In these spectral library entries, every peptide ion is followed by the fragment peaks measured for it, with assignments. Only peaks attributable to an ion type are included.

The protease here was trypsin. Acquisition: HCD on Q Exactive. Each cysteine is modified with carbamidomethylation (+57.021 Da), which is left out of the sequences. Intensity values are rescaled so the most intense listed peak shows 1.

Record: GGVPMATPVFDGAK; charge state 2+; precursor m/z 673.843
[120.0807,0.132] [imm. F] [129.1024,0.212] [y1-18] [130.0861,0.102] [y1-17] [147.1127,0.126] [y1] [169.1335,0.087] [VP-28 internal] [173.0916,0.056] [AT internal] [186.1240,0.044] [a3] [196.1087,0.038] [b3-18] [197.1286,0.097] [VP internal] [199.1083,0.044] [TP internal]
[201.1053,0.890] [PM-28 internal] [201.1237,0.062] [y2-17] [214.1178,0.096] [b3] [229.1004,0.647] [PM internal] [275.1704,0.356] [y3] [300.1378,0.435] [PMA internal] [304.1301,0.044] [MAT internal] [390.1972,0.172] [y4] [401.1825,0.167] [PMAT internal] [444.2289,0.054] [y9-18(2+)]
[459.2222,0.236] [PVFD internal] [537.2680,0.259] [y5] [558.2839,0.058] [y11-18(2+)] [567.2846,0.100] [y11(2+)] [587.2825,0.065] [PVFDGA internal] [636.3333,0.078] [y6] [733.3862,1.000] [y7] [834.4369,0.307] [y8] [887.4662,0.123] [y9-18] [905.4720,0.693] [y9]
[1036.5082,0.387] [y10] [1133.5669,0.188] [y11]
Assignment confidence: 0.99